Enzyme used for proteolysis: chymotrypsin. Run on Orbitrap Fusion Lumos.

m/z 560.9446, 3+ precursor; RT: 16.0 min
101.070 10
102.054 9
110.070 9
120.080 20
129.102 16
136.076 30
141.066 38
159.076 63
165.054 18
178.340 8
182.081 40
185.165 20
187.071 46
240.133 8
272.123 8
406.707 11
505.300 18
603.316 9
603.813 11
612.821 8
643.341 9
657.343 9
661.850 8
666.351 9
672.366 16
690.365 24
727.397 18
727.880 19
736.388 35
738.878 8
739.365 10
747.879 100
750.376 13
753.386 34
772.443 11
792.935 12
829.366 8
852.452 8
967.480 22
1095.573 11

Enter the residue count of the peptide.
15 residues long.

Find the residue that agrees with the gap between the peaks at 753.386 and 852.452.
The gap comes to 99.066. The residue that fits is valine (V), residue mass 99.068.

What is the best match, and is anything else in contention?
GEN[Deamidated]GVQKDVSQRSIY
P(correct): 99%

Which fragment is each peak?
101.070 [Imm-Q] | 102.054 [Imm-E] | 136.076 [Imm-Y] | 159.076 [a2] | 182.081 [y1] | 187.071 [b2] | 272.123 [internal-N[Deamidated]GV] | 603.316 [y10-H2O²⁺] | 603.813 [y10-NH3²⁺] | 661.850 [y11²⁺] | 666.351 [y5] | 690.365 [y12²⁺] | 738.878 [y13-H2O²⁺] | 739.365 [y13-NH3²⁺] | 747.879 [y13²⁺] | 750.376 [b14²⁺] | 753.386 [y6] | 829.366 [b8] | 852.452 [y7] | 967.480 [y8] | 1095.573 [y9]